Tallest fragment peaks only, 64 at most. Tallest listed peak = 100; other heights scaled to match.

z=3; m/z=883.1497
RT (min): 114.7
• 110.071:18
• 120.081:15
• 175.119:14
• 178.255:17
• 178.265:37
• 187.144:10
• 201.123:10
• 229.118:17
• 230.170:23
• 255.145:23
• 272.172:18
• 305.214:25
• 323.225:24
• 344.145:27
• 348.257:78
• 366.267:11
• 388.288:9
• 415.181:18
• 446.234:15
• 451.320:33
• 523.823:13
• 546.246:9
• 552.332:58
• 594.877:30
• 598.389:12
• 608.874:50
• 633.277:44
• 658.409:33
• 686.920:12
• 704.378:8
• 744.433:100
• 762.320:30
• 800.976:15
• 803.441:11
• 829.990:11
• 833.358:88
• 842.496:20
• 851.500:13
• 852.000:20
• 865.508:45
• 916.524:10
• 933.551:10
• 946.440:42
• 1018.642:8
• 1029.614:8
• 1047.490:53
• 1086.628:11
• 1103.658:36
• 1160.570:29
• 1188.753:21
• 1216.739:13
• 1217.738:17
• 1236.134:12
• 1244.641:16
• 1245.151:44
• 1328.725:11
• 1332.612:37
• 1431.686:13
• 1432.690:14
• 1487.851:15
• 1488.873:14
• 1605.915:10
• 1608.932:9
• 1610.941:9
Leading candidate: [TMTpro]-MREVLLGIVGDLTIAESNC[Carbamidomethyl]PR (0.99)
Calculated mass: 2646.4158 Da | Error: +4.3 ppm | Matched intensity: 64% | Cleavages seen: 15 of 20 | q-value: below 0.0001 | Protein match: Collagen alpha-3(VI) chain (Col6a3, E9PWQ3) | Location: 2418-2438 | Neutral mass: 2646.427 Da | Order not fixed by the main ion series: M1-L5, N18-C19
Fragment annotation:
mz,ion
744.433,b11++
833.358,y7
552.332,b7++
1047.490,y9
608.874,b8++
633.277,y5
946.440,y8
1332.612,y12
1103.658,b7
658.409,b9++
762.320,y6
1160.570,y10
305.214,whole tag
255.145,y2-NH3
1188.753,a8
852.000,b13++ iso1
842.496,b13-H2O++
272.172,y2
415.181,y3-NH3
1217.738,b8 iso1
229.118,int. EV
800.976,b12++
1487.851,b11
175.119,y1
1432.690,y13 iso1
1431.686,y13
523.823,b6++
1216.739,b8
851.500,b13++
686.920,b10++
803.441,b4-NH3
1086.628,b7-NH3
201.123,int. EV-CO
916.524,b5-NH3
933.551,b5
546.246,y4
704.378,b3-NH3
1029.614,b6-NH3

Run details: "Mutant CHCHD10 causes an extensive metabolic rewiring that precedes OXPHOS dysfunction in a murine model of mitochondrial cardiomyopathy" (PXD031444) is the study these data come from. The specimen is from Mus musculus. The protease here was trypsin. Spectra were acquired by HCD fragmentation; the instrument was Orbitrap Fusion Lumos.